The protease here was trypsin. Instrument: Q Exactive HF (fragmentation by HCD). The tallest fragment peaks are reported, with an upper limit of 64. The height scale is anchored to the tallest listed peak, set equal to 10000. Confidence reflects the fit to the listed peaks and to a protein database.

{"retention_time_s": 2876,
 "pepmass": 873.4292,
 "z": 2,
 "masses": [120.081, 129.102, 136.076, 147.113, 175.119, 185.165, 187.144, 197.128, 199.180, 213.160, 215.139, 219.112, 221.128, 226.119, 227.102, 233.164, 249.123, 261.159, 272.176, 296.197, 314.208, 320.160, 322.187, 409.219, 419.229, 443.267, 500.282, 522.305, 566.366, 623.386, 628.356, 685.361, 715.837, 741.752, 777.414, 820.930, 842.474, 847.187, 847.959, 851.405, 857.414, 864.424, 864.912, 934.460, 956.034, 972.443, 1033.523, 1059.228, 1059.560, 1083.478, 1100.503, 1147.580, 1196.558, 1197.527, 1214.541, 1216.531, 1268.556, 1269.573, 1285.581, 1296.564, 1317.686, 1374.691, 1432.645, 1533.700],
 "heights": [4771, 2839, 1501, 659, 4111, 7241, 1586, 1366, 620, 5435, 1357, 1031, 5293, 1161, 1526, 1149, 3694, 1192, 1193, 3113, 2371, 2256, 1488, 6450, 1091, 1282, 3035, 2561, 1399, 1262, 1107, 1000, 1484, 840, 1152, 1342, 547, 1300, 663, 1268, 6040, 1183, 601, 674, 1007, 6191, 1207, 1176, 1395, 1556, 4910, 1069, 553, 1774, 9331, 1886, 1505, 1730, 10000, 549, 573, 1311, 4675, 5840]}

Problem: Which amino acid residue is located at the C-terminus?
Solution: R, arginine.

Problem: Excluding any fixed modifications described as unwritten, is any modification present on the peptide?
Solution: Yes, this peptide carries carbamidomethylation on D9.

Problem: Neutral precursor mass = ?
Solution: 1744.844 Da = 2 × (m/z − 1.00728).

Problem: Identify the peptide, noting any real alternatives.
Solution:
1) VITFANQDD(cam)YISFR | very likely

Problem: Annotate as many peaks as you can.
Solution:
y10	1285.581
y9	1214.541
a2	185.165
y3	409.219
y7	972.443
y6	857.414
y12	1533.700
b2	213.160
int(TF-CO)	221.128
y8	1100.503
imm. F	120.081
y11	1432.645
y1	175.119
int(TF)	249.123
b3-H2O	296.197
y4	522.305
b3	314.208
int(TFA)	320.160
y9-NH3	1197.527
int(IT-CO)	187.144
y8-NH3	1083.478
y10-NH3	1268.556
imm. Y	136.076
y2	322.187
int(IT-H2O)	197.128
int(IT)	215.139
b4-H2O	443.267
parent-H2O++	864.424
int(FA)	219.112
y5	685.361
parent-NH3++	864.912

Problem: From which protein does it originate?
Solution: U3 small nucleolar ribonucleoprotein protein IMP4 (IMP4, Q96G21), residues 217 to 230.

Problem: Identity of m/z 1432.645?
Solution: For m/z 1432.645, the assignment is y11: the last 11 residues (FANQDDYISFR), charge 1+.

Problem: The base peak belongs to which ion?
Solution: m/z 1285.581 is labelled y10, which refers to the last 10 residues (ANQDDYISFR), charge 1+.